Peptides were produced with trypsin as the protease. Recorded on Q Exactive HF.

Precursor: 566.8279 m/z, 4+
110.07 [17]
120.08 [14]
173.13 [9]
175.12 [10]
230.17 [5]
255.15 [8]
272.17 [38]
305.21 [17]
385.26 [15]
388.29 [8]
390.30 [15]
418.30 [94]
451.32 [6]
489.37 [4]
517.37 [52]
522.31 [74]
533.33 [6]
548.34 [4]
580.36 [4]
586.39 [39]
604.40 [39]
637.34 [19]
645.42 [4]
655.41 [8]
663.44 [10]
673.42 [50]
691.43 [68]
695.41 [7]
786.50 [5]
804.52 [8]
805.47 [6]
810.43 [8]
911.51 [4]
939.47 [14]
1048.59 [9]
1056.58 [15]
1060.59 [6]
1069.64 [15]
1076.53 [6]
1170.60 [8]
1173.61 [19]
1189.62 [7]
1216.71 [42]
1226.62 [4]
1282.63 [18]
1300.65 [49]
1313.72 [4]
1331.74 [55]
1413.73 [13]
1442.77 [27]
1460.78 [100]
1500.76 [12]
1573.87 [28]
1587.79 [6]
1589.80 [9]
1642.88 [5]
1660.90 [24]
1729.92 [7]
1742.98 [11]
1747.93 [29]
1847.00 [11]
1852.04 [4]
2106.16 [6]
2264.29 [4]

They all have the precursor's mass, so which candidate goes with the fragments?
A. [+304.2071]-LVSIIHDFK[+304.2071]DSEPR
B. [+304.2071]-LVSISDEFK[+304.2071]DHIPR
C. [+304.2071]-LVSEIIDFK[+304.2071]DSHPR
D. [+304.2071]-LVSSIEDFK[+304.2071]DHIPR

The answer is D.

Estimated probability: 99%
Matched peaks: y1 at 175.12 | y2 at 272.17 | y3 at 385.26 | y4 at 522.31 | y5 at 637.34 | y6 at 1069.64 | y7 at 1216.71 | y8 at 1331.74 | y9 at 1460.78 | y10 at 1573.87 | y11 at 1660.90 | y12 at 1747.93 | y13 at 1847.00 | b1 at 418.30 | b2 at 517.37 | b3 at 604.40 | b4 at 691.43 | b5 at 804.52 | b7 at 1048.59 | b10 at 1742.98 | y2-17 at 255.15 | y8-18 at 1313.72 | y9-18 at 1442.77 | y11-18 at 1642.88 | y12-18 at 1729.92 | b3-18 at 586.39 | b4-18 at 673.42 | b5-18 at 786.50 | b9-18^2 at 805.47 | a1 at 390.30 | a2 at 489.37 | a4 at 663.44 | prec at 2264.29 | K[+304.2071]D internal at 548.34 | DFK[+304.2071] internal at 695.41 | DFK[+304.2071]D internal at 810.43 | immonium H at 110.07 | immonium F at 120.08 | cleaved tag at 305.21